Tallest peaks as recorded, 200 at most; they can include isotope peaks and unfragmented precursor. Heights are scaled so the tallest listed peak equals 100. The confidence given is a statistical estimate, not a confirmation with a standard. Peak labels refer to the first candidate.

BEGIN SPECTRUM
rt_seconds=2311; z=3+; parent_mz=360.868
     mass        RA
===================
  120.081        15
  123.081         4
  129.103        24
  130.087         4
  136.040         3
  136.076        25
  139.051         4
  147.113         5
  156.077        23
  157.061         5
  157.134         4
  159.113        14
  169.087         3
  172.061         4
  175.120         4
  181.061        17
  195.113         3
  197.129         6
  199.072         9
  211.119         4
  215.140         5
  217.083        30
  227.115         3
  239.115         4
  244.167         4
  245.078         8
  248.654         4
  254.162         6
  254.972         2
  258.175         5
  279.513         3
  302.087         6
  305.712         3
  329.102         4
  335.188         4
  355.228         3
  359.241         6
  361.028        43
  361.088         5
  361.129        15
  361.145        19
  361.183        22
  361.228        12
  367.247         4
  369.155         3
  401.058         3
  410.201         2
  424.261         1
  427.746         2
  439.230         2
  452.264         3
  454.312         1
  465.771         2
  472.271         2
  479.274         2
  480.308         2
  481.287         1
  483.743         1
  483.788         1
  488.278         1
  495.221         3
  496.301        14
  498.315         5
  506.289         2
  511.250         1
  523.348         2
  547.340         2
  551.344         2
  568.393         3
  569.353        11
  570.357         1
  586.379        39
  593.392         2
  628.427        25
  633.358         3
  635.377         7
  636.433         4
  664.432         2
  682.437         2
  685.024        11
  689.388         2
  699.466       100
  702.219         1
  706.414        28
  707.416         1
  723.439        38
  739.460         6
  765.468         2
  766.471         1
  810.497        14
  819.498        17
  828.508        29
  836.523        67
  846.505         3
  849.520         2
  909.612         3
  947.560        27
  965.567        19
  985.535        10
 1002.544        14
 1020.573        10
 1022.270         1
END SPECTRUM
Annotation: y1 156.077, y2 227.115, y4 496.301, y4++ 248.654, y6 723.439, y7 836.523, y7+++ 279.513, y8 965.567, b2 245.078, b7++ 427.746, y4-NH3 479.274, y5-NH3 635.377, y6-NH3 706.414, y7-NH3 819.498, y8-H2O 947.560, a2 217.083, int(LARI) 454.312, y6-NH3 isotope 707.416
Interpretation: DELARIRAH, 0.99
Matched intensity: 31% | Bonds covered: 6 of 8 | From protein: Stabilin-1 (STAB1, Q9NY15) | Residues: 1630-1638 | Precursor neutral mass: 1079.582 Da | Order taken from the database: A4-R5, I6-R7

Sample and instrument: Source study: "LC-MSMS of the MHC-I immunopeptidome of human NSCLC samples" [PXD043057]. Sample organism: Homo sapiens. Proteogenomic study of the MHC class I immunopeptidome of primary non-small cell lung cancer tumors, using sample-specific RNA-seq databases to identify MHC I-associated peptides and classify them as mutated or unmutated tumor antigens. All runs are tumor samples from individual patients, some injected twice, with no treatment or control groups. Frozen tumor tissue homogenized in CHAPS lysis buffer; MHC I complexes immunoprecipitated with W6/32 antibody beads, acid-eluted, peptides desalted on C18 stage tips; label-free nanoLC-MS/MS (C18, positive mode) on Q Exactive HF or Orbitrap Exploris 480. Experimental condition: material: lung tumor tissue; clinical group: non-small cell lung carcinoma; extract: MHC class I immunoprecipitation (W6/32), eluted peptides. Digestion: none; peptides measured without protease treatment.